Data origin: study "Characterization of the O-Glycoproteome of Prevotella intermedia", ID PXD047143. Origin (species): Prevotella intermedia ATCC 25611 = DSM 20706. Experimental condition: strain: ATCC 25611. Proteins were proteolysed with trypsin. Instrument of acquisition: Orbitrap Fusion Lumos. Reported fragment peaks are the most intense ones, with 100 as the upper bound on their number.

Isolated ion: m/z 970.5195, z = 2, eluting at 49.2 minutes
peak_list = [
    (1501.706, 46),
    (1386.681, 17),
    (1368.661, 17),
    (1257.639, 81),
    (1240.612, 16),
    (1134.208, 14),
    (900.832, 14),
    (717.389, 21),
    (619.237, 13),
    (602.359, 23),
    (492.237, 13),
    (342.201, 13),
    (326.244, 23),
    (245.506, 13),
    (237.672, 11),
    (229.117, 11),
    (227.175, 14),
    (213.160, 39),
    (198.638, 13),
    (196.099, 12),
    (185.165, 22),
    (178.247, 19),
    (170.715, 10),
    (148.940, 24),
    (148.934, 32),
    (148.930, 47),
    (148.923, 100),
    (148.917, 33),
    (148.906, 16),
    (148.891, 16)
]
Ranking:
* VLLLDEPTNDIDVNTLR | strong
PTMs: none
Calculated mass: 1939.0262 Da
Cleavages seen: 7 of 16
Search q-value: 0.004
Protein's organism: Prevotella intermedia
Observed mass: 1939.024 Da
Stretches of unproven order: V1-L2, P7-I11, V13-R17
What each peak is:
185.165 a2
213.160 b2
227.175 internal LL
229.117 internal LD
326.244 b3
342.201 internal LLD
602.359 y5
717.389 y6
1240.612 y11-NH3
1257.639 y11
1368.661 y12-H2O
1386.681 y12
1501.706 y13